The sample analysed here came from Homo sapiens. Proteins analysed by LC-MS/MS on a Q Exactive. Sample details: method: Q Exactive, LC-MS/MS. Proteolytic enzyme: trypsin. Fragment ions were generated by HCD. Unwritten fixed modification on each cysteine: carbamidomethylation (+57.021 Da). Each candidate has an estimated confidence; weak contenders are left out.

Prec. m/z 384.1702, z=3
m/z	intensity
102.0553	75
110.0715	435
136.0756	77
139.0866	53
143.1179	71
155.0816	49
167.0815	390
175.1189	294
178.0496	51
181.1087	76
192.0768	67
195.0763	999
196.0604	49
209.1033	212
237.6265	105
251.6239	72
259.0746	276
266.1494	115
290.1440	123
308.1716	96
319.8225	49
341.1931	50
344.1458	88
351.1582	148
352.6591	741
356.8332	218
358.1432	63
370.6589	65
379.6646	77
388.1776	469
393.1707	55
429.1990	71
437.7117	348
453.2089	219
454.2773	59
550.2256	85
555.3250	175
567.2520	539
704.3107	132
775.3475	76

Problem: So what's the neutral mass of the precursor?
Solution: 1149.489 Da; that is (m/z − 1.00728) times 3.

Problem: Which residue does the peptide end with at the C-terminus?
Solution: Arginine, i.e. R.

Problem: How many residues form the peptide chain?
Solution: 9 residues.

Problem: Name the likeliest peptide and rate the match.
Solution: {"EM(ox)VAHNYDR": "99%"}

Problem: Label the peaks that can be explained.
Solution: 175.1189 y1; 290.1440 y2; 453.2089 y3; 567.2520 y4; 704.3107 y5; 352.6591 y5^2; 775.3475 y6; 388.1776 y6^2; 437.7117 y7^2; 550.2256 y4-NH3; 344.1458 y5-NH3^2; 379.6646 y6-NH3^2; 429.1990 y7-NH3^2; 259.0746 b2-H2O; 358.1432 b3-H2O; 102.0553 a1; 181.1087 AH-CO internal; 209.1033 AH internal; 308.1716 VAH internal; 110.0715 imm(H); 136.0756 imm(Y)

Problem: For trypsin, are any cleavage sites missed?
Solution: Missed cleavages: none.